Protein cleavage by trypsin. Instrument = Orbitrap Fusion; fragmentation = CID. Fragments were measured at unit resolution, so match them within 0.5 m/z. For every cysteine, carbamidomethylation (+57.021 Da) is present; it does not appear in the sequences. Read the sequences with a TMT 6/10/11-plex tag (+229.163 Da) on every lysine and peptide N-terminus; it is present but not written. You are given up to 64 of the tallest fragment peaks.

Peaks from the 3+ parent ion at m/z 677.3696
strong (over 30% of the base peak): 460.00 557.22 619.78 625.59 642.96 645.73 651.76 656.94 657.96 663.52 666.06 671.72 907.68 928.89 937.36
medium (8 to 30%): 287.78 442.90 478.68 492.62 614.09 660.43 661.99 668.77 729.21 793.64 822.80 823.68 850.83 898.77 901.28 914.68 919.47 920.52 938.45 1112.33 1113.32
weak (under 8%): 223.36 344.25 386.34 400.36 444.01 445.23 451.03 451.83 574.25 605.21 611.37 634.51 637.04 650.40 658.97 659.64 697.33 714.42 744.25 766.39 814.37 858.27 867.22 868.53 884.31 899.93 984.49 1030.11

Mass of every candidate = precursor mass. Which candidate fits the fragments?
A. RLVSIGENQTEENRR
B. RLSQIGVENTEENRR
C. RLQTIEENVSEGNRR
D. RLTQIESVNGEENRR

Candidate B. Looking at matched b and y ions, we get 14 for A, 20 for B, 10 for C and 12 for D.

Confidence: near certain, 99%
Labelled peaks:
445.23	y3 +NRR
223.36	y3 2+
574.25	y4 +E
287.78	y4 2+
460.00	y7 2+ +NTE
766.39	y13 2+
822.80	y14 2+ +L
386.34	b1 +R
714.42	b4 +LSQ
442.90	b6 2+ +IG
492.62	b7 2+ +V
557.22	b8 2+ +E
614.09	b9 2+ +N
729.21	b11 2+ +TE
793.64	b12 2+ +E
850.83	b13 2+ +N
928.89	b14 2+ +R
619.78	b14 3+
697.33	b4-NH3
919.47	b14-H2O 2+
671.72	precursor-H2O 3+